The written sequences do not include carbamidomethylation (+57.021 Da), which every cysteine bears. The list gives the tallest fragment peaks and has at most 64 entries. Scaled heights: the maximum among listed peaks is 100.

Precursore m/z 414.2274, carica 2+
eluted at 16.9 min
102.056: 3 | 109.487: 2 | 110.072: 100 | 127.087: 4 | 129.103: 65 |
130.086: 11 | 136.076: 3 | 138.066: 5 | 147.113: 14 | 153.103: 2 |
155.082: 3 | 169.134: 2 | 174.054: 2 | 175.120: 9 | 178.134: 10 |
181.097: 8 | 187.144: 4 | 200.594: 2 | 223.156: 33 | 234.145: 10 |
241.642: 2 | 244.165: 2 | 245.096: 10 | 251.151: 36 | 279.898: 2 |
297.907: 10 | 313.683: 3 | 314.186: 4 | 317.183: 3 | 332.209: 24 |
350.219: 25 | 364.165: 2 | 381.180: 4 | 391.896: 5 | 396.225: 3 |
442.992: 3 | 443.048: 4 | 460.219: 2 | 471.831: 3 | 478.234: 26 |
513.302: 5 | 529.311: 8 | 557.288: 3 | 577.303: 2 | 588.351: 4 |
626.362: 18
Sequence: HLVPM(ox)SK
Probability: 99%
Modifications: oxidation on M5
Chemical formula: C36H62N10O10S
Error: +3.8 ppm
Cleavages seen: 5 of 6
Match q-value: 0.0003
Protein: DNA-directed RNA polymerase subunit beta' (rpoC, A0AA87NRH8)
Residues: 1189-1195
Order not fixed by the main ion series: H1-L2
Fragment ions:
102.056: 3 [n/a] | 109.487: 2 [n/a] | 110.072: 100 [immonium H] | 127.087: 4 [n/a] | 129.103: 65 [y1-H2O] |
130.086: 11 [y1-NH3] | 136.076: 3 [n/a] | 138.066: 5 [n/a] | 147.113: 14 [y1] | 153.103: 2 [n/a] |
155.082: 3 [n/a] | 169.134: 2 [n/a] | 174.054: 2 [n/a] | 175.120: 9 [n/a] | 178.134: 10 [n/a] |
181.097: 8 [n/a] | 187.144: 4 [n/a] | 200.594: 2 [n/a] | 223.156: 33 [a2] | 234.145: 10 [y2] |
241.642: 2 [n/a] | 244.165: 2 [n/a] | 245.096: 10 [internal PM(ox)] | 251.151: 36 [b2] | 279.898: 2 [n/a] |
297.907: 10 [n/a] | 313.683: 3 [n/a] | 314.186: 4 [n/a] | 317.183: 3 [y3-CH4SO] | 332.209: 24 [b3-H2O] |
350.219: 25 [b3] | 364.165: 2 [n/a] | 381.180: 4 [y3] | 391.896: 5 [n/a] | 396.225: 3 [n/a] |
442.992: 3 [n/a] | 443.048: 4 [n/a] | 460.219: 2 [y4-H2O] | 471.831: 3 [n/a] | 478.234: 26 [y4] |
513.302: 5 [y5-CH4SO] | 529.311: 8 [n/a] | 557.288: 3 [n/a] | 577.303: 2 [y5] | 588.351: 4 [n/a] |
626.362: 18 [n/a]

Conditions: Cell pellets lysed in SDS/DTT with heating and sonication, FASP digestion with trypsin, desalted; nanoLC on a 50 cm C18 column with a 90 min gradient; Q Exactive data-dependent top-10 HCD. Recorded for this sample: organism: Treponema sp. T19; material: cell pellet. The peptides result from digestion with trypsin. MS instrument: Q Exactive.